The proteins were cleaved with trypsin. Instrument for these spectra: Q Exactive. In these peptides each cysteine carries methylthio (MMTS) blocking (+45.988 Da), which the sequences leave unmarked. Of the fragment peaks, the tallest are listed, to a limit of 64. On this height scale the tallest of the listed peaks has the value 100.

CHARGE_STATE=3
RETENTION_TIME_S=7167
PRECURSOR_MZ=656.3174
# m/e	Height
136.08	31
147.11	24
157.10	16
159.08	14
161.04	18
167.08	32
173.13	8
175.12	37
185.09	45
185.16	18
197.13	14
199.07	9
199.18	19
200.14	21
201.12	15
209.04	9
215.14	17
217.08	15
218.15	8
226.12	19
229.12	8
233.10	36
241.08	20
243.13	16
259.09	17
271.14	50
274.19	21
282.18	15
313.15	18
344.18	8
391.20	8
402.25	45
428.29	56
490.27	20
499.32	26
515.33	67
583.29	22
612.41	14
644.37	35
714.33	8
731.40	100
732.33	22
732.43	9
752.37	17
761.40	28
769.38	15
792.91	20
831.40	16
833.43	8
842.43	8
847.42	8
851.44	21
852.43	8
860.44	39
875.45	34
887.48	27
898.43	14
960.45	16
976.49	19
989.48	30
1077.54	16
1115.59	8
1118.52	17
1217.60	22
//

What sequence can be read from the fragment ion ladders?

With m/z 656.3174 and charge 3+, the precursor has a neutral mass of 1965.930 Da.

The y ladder begins at 19.018 (water plus a proton) and is read from the C-terminus:
y1 175.12: +156.10 = R
y2 274.19: +99.07 = V
y3 402.25: +128.06 = Q
y4 515.33: +113.08 = L/I
y5 644.37: +129.04 = E
y6 731.40: +87.03 = S
y7 860.44: +129.04 = E
y8 989.48: +129.04 = E
y9 1118.52: +129.04 = E
y10 1217.60: +99.08 = V
How far from the last y ion to MH+? 749.34 = an unresolved gap

Combined: [749.34]VEEESELQVR. These steps give only the mass of each gap. Read L as L or I.

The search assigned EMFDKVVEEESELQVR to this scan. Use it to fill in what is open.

749.34 Da is EMFDKV, whose residues add up to 749.342.
Total: 1965.935 Da calculated, 1965.930 Da from the precursor.

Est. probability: 0.99
Fragment assignments:
731.40,y6
515.33,y4
402.25,y3
860.44,y7
175.12,y1
233.10,a2
644.37,y5
989.48,y8
1217.60,y10
274.19,y2
490.27,int(FDKV)
1118.52,y9
960.45,b8-18
831.40,b7-18
842.43,y7-18
391.20,int(FDK)